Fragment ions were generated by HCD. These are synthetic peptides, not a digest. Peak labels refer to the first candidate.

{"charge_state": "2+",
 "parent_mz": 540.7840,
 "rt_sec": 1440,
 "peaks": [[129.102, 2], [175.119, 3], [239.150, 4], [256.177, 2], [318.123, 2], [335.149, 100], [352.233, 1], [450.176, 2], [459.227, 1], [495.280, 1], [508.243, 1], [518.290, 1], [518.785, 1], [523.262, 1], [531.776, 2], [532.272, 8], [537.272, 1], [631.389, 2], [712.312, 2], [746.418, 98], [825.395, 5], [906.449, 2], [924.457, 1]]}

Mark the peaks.
| m/z | ion |
|---|---|
| 335.149 | y2 |
| 746.418 | b6 |
| 532.272 | parent-NH3^2+ |
| 825.395 | y6 |
| 239.150 | b2-NH3 |
| 175.119 | y1 |
| 256.177 | b2 |
| 631.389 | b5 |
| 906.449 | b7 |
| 318.123 | y2-NH3 |
| 712.312 | y5 |
| 531.776 | parent-H2O^2+ |
| 450.176 | y3 |
| 352.233 | b3-NH3 |

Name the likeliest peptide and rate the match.
VRLYVDC[Carbamidomethyl]R - 99%

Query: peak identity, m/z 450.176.
The m/z 450.176 peak is y3, meaning the last 3 residues (DCR), charge 1+.

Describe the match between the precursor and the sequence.
From the calculated m/z, 540.7846, an error of -1.1 ppm follows.

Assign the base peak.
m/z 335.149 = y2; the last 2 residues (CR), charge 1+.

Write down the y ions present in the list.
y1, y2, y3, y5 and y6.